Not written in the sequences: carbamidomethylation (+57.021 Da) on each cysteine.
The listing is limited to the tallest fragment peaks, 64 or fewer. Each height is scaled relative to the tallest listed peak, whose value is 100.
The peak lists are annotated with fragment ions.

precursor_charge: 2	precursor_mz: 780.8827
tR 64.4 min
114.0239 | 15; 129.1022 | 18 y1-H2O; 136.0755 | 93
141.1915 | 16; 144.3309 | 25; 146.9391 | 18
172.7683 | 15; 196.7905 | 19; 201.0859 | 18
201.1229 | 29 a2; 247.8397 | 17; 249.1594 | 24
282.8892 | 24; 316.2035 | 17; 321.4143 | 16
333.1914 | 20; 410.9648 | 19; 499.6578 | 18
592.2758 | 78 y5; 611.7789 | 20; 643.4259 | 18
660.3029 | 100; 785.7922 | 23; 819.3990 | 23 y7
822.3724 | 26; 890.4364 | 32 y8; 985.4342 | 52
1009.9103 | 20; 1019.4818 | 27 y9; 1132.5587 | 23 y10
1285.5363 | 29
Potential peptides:
- EVAELEANLPSTCK (fairly high, 90%)
Modifications: only the fixed ones; Molecular formula: C65H109N17O25S; Precursor mass error: +0.5 ppm; Cleavages seen: 5 of 13; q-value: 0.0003; Precursor neutral mass: 1559.751 Da; Stretches of unproven order: E1-E4, N8-L9, P10-K14

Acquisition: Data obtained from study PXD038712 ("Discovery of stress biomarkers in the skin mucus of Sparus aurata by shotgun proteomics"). Sample source (organism): Sparus aurata. Sample details: material: skin mucus; treatment: hypoxia. Peptides were generated by digestion with trypsin. Mass spectrometer: Q Exactive.